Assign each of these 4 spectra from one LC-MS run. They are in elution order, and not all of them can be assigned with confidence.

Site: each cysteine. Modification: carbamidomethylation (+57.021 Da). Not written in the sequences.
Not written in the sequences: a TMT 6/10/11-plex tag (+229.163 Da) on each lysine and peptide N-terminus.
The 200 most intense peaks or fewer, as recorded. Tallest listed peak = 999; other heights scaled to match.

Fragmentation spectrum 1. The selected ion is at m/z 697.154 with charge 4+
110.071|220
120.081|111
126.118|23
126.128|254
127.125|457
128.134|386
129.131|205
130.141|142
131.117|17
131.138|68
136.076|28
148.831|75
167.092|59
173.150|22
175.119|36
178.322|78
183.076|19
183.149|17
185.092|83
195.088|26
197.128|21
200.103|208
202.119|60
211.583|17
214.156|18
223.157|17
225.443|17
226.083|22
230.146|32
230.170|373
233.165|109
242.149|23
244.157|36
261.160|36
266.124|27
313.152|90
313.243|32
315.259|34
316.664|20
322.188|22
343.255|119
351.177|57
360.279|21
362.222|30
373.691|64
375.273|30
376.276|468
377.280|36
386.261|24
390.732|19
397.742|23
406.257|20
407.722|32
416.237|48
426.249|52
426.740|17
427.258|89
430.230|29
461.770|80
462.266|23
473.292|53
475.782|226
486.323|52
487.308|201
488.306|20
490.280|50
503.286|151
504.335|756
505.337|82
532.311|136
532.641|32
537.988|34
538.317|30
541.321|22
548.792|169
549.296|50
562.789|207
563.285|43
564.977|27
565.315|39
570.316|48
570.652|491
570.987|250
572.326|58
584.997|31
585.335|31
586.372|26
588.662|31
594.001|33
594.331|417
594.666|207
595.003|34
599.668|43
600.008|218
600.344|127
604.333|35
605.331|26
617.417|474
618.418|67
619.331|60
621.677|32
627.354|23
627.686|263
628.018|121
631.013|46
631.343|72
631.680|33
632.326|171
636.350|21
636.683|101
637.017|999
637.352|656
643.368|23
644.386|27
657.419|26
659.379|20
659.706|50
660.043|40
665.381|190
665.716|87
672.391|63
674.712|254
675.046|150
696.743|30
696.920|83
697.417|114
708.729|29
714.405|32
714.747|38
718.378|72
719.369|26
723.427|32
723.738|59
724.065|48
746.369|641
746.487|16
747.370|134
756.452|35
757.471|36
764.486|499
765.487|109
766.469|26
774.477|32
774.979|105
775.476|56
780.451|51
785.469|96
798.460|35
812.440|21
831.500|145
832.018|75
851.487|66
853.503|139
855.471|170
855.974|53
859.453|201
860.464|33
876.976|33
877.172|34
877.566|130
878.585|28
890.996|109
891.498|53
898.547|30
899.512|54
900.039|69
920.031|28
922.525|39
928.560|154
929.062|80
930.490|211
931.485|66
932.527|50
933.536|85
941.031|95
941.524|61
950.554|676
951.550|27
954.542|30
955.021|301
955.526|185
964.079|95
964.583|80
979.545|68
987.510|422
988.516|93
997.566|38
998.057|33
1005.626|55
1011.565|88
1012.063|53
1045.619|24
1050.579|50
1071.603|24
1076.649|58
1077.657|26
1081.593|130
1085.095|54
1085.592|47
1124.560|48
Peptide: LCENIAGHLKDAQIFIQK
Assignment confidence: fair, 70%
Other contenders: LCENIAGHLKDAQLFIQK [speculative, 30%]
The sequence fits with Ile and with Leu.
Measured neutral mass: 2784.587 Da
Fragment annotation (first sequence):
376.276,y1
504.335,y2
617.417,y3
764.486,y4
877.566,y5
1005.626,y6
774.979,y9++
900.039,y11++
928.560,y12++
964.079,y13++
343.255,b1
503.286,b2
632.326,b3
746.369,b4
859.453,b5
930.490,b6
987.510,b7
1124.560,b8
562.789,b8++
619.331,b9++
532.311,b10+++
855.471,b11++
570.652,b11+++
890.996,b12++
594.331,b12+++
955.021,b13++
637.017,b13+++
1011.565,b14++
674.712,b14+++
1085.095,b15++
723.738,b15+++
486.323,y2-H2O
487.308,y2-NH3
244.157,y2-NH3++
766.469,y9-NH3++
315.259,a1
604.333,a3
718.378,a4
167.092,int(GH-CO)
195.088,int(GH)
200.103,int(AQ)
214.156,int(QI-CO)
233.165,int(IF-CO)
242.149,int(QI)
261.160,int(IF)
266.124,int(AGH)
473.292,int(KD)
586.372,int(LKD)
672.391,int(KDAQ)
110.071,imm(H)
120.081,imm(F)
230.170,whole tag
126.118,tag reporter
126.128,tag reporter
127.125,tag reporter
128.134,tag reporter
129.131,tag reporter
130.141,tag reporter
131.138,tag reporter
377.280,y1 iso1
488.306,y2-NH3 iso1
505.337,y2 iso1
532.641,b10+++ iso1
570.987,b11+++ iso1
594.666,b12+++ iso1
595.003,b12+++ iso2
605.331,a3 iso1
618.418,y3 iso1
637.352,b13+++ iso1
675.046,b14+++ iso1
747.370,b4 iso1
765.487,y4 iso1
775.476,y9++ iso1
855.974,b11++ iso1
860.464,b5 iso1
891.498,b12++ iso1
929.062,y12++ iso1
955.526,b13++ iso1
964.583,y13++ iso1
988.516,b7 iso1
1012.063,b14++ iso1
1085.592,b15++ iso1

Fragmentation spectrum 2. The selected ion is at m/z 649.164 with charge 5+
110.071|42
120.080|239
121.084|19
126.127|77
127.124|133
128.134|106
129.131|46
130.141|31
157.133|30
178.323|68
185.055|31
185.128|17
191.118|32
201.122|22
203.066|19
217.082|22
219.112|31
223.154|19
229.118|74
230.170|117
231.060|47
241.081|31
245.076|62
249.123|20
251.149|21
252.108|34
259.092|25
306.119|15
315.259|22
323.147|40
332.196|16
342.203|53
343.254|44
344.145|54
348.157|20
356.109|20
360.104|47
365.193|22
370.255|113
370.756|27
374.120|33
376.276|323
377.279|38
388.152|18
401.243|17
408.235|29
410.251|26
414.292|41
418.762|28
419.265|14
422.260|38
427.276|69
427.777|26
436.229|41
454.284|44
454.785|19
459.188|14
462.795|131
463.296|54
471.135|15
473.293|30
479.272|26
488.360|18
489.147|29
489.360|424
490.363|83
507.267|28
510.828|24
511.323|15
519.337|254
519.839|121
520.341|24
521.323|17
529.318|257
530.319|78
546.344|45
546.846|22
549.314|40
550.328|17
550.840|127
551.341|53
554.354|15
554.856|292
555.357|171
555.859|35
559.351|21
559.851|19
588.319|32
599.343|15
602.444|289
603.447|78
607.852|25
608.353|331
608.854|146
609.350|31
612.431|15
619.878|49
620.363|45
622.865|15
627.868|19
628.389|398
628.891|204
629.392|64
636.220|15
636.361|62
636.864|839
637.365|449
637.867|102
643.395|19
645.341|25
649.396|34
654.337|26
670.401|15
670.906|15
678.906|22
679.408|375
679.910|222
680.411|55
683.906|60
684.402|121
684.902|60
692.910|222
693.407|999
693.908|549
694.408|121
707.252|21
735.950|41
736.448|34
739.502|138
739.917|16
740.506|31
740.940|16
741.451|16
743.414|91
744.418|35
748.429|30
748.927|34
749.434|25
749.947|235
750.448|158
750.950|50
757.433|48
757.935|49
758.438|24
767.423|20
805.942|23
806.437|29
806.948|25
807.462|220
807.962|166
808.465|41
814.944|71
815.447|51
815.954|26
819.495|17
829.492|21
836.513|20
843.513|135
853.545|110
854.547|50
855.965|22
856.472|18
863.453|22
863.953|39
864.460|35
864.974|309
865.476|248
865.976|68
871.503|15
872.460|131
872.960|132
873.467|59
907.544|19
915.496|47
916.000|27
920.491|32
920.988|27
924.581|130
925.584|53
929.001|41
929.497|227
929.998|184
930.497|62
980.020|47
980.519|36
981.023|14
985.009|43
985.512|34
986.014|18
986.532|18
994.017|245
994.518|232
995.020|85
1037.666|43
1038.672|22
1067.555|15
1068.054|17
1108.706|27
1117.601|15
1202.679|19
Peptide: LADVDKDGLLDDEEFALANHLIK
Assignment confidence: firm, 99%
Share of listed intensity explained: 86%; Backbone bonds with an ion: 22 of 22; Measured neutral mass: 3240.784 Da; Order not shown by the fragments: none
Fragment annotation:
376.276,y1
489.360,y2
602.444,y3
739.502,y4
370.255,y4++
853.545,y5
427.276,y5++
924.581,y6
462.795,y6++
1037.666,y7
519.337,y7++
1108.706,y8
554.856,y8++
692.910,y10++
757.433,y11++
814.944,y12++
872.460,y13++
929.001,y14++
343.254,b1
414.292,b2
529.318,b3
628.389,b4
743.414,b5
550.840,b6++
608.353,b7++
636.864,b8++
693.407,b9++
749.947,b10++
807.462,b11++
864.974,b12++
929.497,b13++
994.017,b14++
1067.555,b15++
836.513,y5-NH3
418.762,y5-NH3++
454.284,y6-NH3++
510.828,y7-NH3++
546.344,y8-NH3++
619.878,y9-NH3++
683.906,y10-H2O++
748.429,y11-H2O++
805.942,y12-H2O++
806.437,y12-NH3++
863.453,y13-H2O++
863.953,y13-NH3++
599.343,b7-H2O++
684.402,b9-H2O++
740.940,b10-H2O++
855.965,b12-H2O++
920.491,b13-H2O++
985.009,b14-H2O++
315.259,a1
157.133,int(AL-CO)
185.128,int(AL)
191.118,int(FA-CO)
201.122,int(LD-CO)
203.066,int(DD-CO)
217.082,int(DE-CO)
219.112,int(FA)
223.154,int(HL-CO)
229.118,int(LD)
231.060,int(DD)
241.081,int(EE-H2O)
245.076,int(DE)
251.149,int(HL)
252.108,int(NH)
259.092,int(EE)
323.147,int(ANH)
332.196,int(FAL)
342.203,int(LLD)
344.145,int(LDD)
348.157,int(EFA)
356.109,int(DEE-H2O)
360.104,int(DDE)
365.193,int(NHL)
374.120,int(DEE)
436.229,int(LANH)
473.293,int(DK)
489.147,int(DDEE)
588.319,int(DKD)
643.395,int(KDGL)
645.341,int(DKDG)
110.071,imm(H)
120.080,imm(F)
230.170,whole tag
126.127,tag reporter
127.124,tag reporter
128.134,tag reporter
129.131,tag reporter
130.141,tag reporter
121.084,imm(F) iso1
370.756,y4++ iso1
377.279,y1 iso1
419.265,y5-NH3++ iso1
427.777,y5++ iso1
454.785,y6-NH3++ iso1
463.296,y6++ iso1
490.363,y2 iso1
519.839,y7++ iso1
520.341,y7++ iso2
530.319,b3 iso1
546.846,y8-NH3++ iso1
551.341,b6++ iso1
555.357,y8++ iso1
555.859,y8++ iso2
603.447,y3 iso1
608.854,b7++ iso1
629.392,b4 iso1
637.365,b8++ iso1
637.867,b8++ iso2
684.902,b9-H2O++ iso1
693.908,b9++ iso1
694.408,b9++ iso2
740.506,y4 iso1
744.418,b5 iso1
748.927,y11-H2O++ iso1
749.434,y11-H2O++ iso2
750.448,b10++ iso1
750.950,b10++ iso2
757.935,y11++ iso1
758.438,y11++ iso2
807.962,b11++ iso1
808.465,b11++ iso2
815.447,y12++ iso1
815.954,y12++ iso2
854.547,y5 iso1
856.472,b12-H2O++ iso1
864.460,y13-NH3++ iso1
865.476,b12++ iso1
865.976,b12++ iso2
872.960,y13++ iso1
873.467,y13++ iso2
920.988,b13-H2O++ iso1
925.584,y6 iso1
929.998,b13++ iso1
930.497,b13++ iso2
985.512,b14-H2O++ iso1
986.014,b14-H2O++ iso2
994.518,b14++ iso1
995.020,b14++ iso2
1038.672,y7 iso1
1068.054,b15++ iso1

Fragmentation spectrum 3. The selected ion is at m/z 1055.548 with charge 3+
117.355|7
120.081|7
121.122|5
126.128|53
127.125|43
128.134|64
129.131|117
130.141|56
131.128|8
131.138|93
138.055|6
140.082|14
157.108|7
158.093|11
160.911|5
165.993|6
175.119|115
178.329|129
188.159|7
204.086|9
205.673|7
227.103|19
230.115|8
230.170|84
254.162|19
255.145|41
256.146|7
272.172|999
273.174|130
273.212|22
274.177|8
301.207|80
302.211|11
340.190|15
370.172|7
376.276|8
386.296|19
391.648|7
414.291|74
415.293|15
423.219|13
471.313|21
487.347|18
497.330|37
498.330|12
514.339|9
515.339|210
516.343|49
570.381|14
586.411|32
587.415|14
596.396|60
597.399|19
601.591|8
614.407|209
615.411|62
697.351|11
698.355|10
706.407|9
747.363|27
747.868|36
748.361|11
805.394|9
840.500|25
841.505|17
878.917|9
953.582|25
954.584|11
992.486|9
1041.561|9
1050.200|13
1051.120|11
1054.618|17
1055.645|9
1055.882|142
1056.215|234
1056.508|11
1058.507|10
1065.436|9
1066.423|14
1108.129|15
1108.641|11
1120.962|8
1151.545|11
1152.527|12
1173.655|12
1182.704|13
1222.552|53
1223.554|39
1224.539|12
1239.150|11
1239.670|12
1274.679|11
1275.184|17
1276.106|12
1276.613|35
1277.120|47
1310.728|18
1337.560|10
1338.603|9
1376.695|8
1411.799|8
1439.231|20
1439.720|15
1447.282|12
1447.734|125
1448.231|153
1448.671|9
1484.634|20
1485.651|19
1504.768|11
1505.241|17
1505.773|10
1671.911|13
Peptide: ALTVPELTQQVFDAKNMMAACDPR
Assignment confidence: good, 90%
Share of listed intensity explained: 68%; Backbone bonds with an ion: 11 of 23; Measured neutral mass: 3163.622 Da; Order not shown by the fragments: P5-E6, T8-Q9, Q10-D13, A14-K15, N16-D22
Fragment annotation:
175.119,y1
272.172,y2
1065.436,y9
747.363,y11++
1276.106,y20++
301.207,b1
414.291,b2
515.339,b3
614.407,b4
840.500,b6
953.582,b7
1182.704,b9
1671.911,b13
157.108,y1-H2O
158.093,y1-NH3
254.162,y2-H2O
255.145,y2-NH3
370.172,y3-NH3
497.330,b3-H2O
596.396,b4-H2O
273.212,a1
386.296,a2
487.347,a3
586.411,a4
227.103,int(PE)
230.115,int(TQ)
697.351,int(PELTQQ)
120.081,imm(F)
230.170,whole tag
126.128,tag reporter
127.125,tag reporter
128.134,tag reporter
129.131,tag reporter
130.141,tag reporter
131.138,tag reporter
256.146,y2-NH3 iso1
273.174,y2 iso1
274.177,y2 iso2
302.211,b1 iso1
415.293,b2 iso1
498.330,b3-H2O iso1
516.343,b3 iso1
587.415,a4 iso1
597.399,b4-H2O iso1
615.411,b4 iso1
698.355,int(PELTQQ) iso1
747.868,y11++ iso1
841.505,b6 iso1
954.584,b7 iso1
1276.613,y20++ iso1
1277.120,y20++ iso2

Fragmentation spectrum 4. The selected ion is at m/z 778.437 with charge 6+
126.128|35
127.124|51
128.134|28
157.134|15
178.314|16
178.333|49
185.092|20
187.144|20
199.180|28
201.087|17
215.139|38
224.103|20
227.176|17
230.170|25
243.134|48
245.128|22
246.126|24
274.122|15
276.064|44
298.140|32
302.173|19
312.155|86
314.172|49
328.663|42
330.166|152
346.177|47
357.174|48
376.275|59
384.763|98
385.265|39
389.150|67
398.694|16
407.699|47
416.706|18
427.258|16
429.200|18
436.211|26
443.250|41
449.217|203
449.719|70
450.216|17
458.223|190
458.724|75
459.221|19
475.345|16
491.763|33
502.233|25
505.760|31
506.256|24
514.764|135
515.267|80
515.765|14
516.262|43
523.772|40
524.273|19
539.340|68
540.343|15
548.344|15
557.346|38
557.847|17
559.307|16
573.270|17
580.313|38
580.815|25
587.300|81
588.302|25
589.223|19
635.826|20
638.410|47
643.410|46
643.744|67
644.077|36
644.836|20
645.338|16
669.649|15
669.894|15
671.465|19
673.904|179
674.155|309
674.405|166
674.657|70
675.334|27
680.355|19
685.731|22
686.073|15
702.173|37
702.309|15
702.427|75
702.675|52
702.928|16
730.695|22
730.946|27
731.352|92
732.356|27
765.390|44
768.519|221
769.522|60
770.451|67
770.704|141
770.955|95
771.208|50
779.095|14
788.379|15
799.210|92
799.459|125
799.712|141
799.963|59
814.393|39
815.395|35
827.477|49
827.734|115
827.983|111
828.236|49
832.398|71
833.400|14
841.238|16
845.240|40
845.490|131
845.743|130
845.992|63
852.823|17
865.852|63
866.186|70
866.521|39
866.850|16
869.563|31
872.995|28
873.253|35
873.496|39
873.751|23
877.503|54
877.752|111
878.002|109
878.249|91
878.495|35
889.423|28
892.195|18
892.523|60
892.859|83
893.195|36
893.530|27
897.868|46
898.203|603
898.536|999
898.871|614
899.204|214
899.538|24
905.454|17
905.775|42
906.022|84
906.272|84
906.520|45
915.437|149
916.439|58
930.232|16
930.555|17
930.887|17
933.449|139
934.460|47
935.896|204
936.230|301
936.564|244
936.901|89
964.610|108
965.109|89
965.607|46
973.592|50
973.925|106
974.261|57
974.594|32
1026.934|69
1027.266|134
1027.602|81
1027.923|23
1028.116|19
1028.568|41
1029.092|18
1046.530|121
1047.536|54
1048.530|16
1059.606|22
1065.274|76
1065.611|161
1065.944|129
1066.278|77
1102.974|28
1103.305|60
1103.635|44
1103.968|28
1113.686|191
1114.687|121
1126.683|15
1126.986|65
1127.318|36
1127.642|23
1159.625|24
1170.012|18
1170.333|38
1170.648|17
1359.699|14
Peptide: DGNASGTTLLEALDCILPPTRPTDKPLRLPLQDVYK
Assignment confidence: firm, 99%
Share of listed intensity explained: 48%; Backbone bonds with an ion: 18 of 35; Measured neutral mass: 4664.578 Da; Order not shown by the fragments: D1-N3, S5-G6, E11-A12, P19-D24, K25-D33
Fragment annotation:
376.275,y1
539.340,y2
638.410,y3
964.610,y12++
643.410,y12+++
865.852,y18+++
898.203,y19+++
935.896,y20+++
973.592,y21+++
1026.934,y22+++
1065.274,y23+++
1102.974,y24+++
516.262,b3
587.300,b4
731.352,b6
832.398,b7
933.449,b8
1046.530,b9
1159.625,b10
1359.699,b12
814.393,b7-H2O
915.437,b8-H2O
559.307,a4
905.454,a8
314.172,int(LEA)
357.174,int(LQD)
389.150,int(LDC)
427.258,int(LLEA)
429.200,int(EALD)
502.233,int(LDCI)
230.170,whole tag
126.128,tag reporter
127.124,tag reporter
128.134,tag reporter
540.343,y2 iso1
588.302,b4 iso1
643.744,y12+++ iso1
644.077,y12+++ iso2
732.356,b6 iso1
815.395,b7-H2O iso1
833.400,b7 iso1
866.186,y18+++ iso1
866.521,y18+++ iso2
866.850,y18+++ iso3
898.536,y19+++ iso1
898.871,y19+++ iso2
899.204,y19+++ iso3
916.439,b8-H2O iso1
934.460,b8 iso1
936.230,y20+++ iso1
936.564,y20+++ iso2
936.901,y20+++ iso3
965.109,y12++ iso1
965.607,y12++ iso2
973.925,y21+++ iso1
974.261,y21+++ iso2
974.594,y21+++ iso3
1027.266,y22+++ iso1
1027.602,y22+++ iso2
1047.536,b9 iso1
1048.530,b9 iso2
1065.611,y23+++ iso1
1065.944,y23+++ iso2
1066.278,y23+++ iso3
1103.305,y24+++ iso1
1103.635,y24+++ iso2
1103.968,y24+++ iso3

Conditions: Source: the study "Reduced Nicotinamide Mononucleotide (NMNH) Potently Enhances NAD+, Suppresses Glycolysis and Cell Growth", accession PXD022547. Source organism: Homo sapiens. Cleaved with trypsin. Which instrument and fragmentation? Orbitrap Fusion Lumos and HCD.